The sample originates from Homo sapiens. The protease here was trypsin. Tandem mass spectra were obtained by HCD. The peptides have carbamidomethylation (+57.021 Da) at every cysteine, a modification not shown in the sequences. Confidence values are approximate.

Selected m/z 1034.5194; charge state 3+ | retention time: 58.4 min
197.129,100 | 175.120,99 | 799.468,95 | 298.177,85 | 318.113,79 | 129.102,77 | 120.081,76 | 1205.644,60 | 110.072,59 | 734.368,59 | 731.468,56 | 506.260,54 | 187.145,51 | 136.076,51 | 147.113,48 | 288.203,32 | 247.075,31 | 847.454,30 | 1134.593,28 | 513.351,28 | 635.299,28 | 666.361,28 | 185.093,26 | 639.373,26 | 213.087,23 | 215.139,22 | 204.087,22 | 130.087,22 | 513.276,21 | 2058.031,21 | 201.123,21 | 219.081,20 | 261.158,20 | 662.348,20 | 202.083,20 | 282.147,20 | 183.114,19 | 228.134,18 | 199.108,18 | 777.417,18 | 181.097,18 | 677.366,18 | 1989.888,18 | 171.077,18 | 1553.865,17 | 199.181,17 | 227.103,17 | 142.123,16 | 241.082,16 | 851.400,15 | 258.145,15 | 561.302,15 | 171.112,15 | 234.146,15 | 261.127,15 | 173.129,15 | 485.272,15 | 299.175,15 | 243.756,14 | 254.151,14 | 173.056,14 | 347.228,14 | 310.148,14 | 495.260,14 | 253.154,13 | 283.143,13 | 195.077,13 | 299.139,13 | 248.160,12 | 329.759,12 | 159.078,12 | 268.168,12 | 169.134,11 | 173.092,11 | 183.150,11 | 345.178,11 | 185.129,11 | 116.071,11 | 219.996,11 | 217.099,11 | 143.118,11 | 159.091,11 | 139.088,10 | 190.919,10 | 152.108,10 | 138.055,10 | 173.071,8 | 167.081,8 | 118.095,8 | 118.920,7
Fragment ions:
110.072,imm H
120.081,imm F
129.102,y1-H2O
130.087,y1-NH3
147.113,y1
173.092,y4-NH3++
202.083,b2
258.145,int. VAS
261.158,y3
299.175,int. LQG
345.178,y4-NH3
506.260,y6
635.299,y7
734.368,y8
847.454,y9
1134.593,y12
1205.644,y13
Sequence: NSNFPSNMHLLQGDLQVASSLLVEGSTGGK via the M+1 peak 90%
Calculated mass: 3099.5295 Da
Explained intensity: 28%
Bond coverage: 9 of 29
Protein's organism: Homo sapiens